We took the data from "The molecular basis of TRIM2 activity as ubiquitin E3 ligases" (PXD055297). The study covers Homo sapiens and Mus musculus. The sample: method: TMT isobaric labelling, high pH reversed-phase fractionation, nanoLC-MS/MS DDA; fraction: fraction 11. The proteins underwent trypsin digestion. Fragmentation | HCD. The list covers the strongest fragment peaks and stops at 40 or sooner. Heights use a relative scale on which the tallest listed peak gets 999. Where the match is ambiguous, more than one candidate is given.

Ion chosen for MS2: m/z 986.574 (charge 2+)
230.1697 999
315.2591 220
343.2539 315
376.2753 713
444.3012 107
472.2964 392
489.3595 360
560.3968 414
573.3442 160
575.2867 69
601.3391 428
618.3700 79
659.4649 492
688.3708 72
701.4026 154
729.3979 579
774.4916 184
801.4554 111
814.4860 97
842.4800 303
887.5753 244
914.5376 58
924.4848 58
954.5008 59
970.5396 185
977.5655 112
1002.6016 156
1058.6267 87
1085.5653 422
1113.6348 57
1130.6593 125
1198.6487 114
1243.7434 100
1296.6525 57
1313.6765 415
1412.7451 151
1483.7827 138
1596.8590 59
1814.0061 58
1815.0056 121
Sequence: [TMT6plex]-LEEQLQDLDVALK[TMT6plex]
Assignment confidence: 99%
Also possible: -
PTMs: a TMT 6/10/11-plex tag on the N-terminus and a TMT 6/10/11-plex tag on K13
Chemical formula: C82[13C]8H152N18[15N]2O28
Share of listed intensity explained: 91%
Cleavages seen: 12 of 12
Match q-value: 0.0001
Observed mass: 1971.133 Da
Residues the ladder does not order: none
Peaks accounted for:
- 230.1697: intact tag
- 315.2591: a1
- 343.2539: b1
- 376.2753: y1
- 444.3012: a2
- 472.2964: b2
- 489.3595: y2
- 560.3968: y3
- 573.3442: a3
- 601.3391: b3
- 659.4649: y4
- 701.4026: a4
- 729.3979: b4
- 774.4916: y5
- 814.4860: a5
- 842.4800: b5
- 887.5753: y6
- 970.5396: b6
- 977.5655: parent-H2O^2+
- 1002.6016: y7
- 1085.5653: b7
- 1113.6348: y8-NH3
- 1130.6593: y8
- 1198.6487: b8
- 1243.7434: y9
- 1296.6525: b9-NH3
- 1313.6765: b9
- 1412.7451: b10
- 1483.7827: b11
- 1596.8590: b12